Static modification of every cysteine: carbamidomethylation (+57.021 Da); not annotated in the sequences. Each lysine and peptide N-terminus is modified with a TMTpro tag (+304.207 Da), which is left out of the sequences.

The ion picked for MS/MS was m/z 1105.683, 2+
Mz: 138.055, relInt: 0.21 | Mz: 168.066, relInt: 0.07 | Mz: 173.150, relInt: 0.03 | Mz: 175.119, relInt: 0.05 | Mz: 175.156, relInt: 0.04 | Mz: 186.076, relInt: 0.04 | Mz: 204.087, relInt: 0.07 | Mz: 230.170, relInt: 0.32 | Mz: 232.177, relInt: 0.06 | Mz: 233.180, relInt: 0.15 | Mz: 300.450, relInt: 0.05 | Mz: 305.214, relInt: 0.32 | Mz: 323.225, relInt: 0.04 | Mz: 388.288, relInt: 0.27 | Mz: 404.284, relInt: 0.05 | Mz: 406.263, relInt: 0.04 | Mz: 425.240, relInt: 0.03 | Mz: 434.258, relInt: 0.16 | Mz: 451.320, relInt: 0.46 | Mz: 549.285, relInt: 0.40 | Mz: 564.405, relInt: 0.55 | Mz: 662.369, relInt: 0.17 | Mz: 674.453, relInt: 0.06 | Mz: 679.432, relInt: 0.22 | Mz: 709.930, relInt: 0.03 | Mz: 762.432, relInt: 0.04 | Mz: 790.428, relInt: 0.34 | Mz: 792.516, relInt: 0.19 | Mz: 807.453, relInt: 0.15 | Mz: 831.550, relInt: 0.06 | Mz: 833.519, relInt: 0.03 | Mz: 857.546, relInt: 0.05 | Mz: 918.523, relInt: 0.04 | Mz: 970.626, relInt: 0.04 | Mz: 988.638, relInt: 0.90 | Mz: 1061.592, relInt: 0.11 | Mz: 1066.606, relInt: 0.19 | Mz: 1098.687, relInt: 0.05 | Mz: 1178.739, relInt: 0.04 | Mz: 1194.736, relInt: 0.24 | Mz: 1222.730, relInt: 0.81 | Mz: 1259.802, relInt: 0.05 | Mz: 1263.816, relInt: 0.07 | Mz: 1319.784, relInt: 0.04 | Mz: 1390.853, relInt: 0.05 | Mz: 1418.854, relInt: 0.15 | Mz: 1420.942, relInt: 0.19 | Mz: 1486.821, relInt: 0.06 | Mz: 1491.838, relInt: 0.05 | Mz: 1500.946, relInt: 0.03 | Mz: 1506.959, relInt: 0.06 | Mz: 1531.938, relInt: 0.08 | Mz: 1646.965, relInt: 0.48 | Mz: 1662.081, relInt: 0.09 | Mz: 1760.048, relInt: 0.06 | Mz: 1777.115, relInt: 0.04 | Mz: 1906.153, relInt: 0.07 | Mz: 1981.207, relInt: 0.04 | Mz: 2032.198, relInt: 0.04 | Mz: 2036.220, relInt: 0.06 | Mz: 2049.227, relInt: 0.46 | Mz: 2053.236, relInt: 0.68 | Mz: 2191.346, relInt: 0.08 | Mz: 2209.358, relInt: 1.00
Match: EDLQKPVLDLK
Match probability: 0.99
Alternative assignments: nothing close
Modifications: only the fixed ones | Chemical formula: C82[13C]21H175N17[15N]6O28 | Calculated mass: 2209.3504 Da | Intensity explained: 56% | Cleavages seen: 10 of 10 | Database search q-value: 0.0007 | Organism: Homo sapiens | Precursor neutral mass: 2209.351 Da
Peak labels:
y(6): 988.638
b(5): 1222.730
y(2): 564.405
b(9): 1646.965
y(1): 451.320
b(2): 549.285
b(4): 790.428
whole tag: 305.214
a(5): 1194.736
y(3): 679.432
y(7): 1420.942
y(4): 792.516
b(3): 662.369
b(1): 434.258
b(7): 1418.854
y(9): 1662.081
b(8): 1531.938
b(10): 1760.048
int LQK: 674.453
y(9)++: 831.550
a(7): 1390.853
a(4): 762.432
y(6)-H2O: 970.626
b(6): 1319.784
y(10): 1777.115
a(1): 406.263
int PVLD: 425.240
b(7)++: 709.930

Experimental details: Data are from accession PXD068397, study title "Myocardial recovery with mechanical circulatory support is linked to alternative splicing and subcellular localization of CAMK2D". Species of origin: Homo sapiens. Peptides were generated by digestion with trypsin. Run on Q Exactive HF-X. These are deconvoluted peaks, so an ion of higher charge, the precursor included, can appear at its 1+ m/z.